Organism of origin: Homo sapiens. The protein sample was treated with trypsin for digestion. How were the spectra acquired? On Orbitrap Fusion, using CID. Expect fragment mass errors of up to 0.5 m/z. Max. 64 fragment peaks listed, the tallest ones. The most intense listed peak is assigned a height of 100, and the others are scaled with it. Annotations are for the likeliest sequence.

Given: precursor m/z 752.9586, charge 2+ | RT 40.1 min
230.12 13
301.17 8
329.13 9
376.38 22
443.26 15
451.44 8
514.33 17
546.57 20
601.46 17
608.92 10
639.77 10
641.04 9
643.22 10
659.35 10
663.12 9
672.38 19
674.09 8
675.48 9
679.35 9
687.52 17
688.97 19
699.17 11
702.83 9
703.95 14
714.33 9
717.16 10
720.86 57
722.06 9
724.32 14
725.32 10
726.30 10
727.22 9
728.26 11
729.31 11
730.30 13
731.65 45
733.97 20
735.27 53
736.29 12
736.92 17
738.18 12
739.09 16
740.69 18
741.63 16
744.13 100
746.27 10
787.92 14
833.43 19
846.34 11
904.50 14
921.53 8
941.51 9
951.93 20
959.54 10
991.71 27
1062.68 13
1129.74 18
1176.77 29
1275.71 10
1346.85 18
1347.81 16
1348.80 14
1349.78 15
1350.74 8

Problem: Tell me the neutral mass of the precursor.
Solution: It comes to 1503.903 Da, via (m/z − 1.00728) × 2.

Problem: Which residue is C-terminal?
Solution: Residue: lysine (K).

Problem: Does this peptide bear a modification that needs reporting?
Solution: Yes, the peptide bears a TMT 6/10/11-plex tag on the N-terminus, acetylation on K9 and a TMT 6/10/11-plex tag on K10.

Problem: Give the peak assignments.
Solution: 744.13 precursor-H2O²⁺; 1176.77 y9; 991.71 y7; 376.38 y1; 546.57 y2; 672.38 b5; 833.43 y5; 1129.74 b9; 514.33 b3; 601.46 b4; 443.26 b2; 904.50 y6; 1062.68 y8; 846.34 b7; 659.35 y3; 959.54 b8; 329.13 b1

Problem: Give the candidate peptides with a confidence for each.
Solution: (tmt)-VNASASSLK(ac)K(tmt)
Probability correct: 0.99

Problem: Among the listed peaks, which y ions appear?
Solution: y1, y2, y3, y5, y6, y7, y8 and y9.

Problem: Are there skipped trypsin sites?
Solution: No.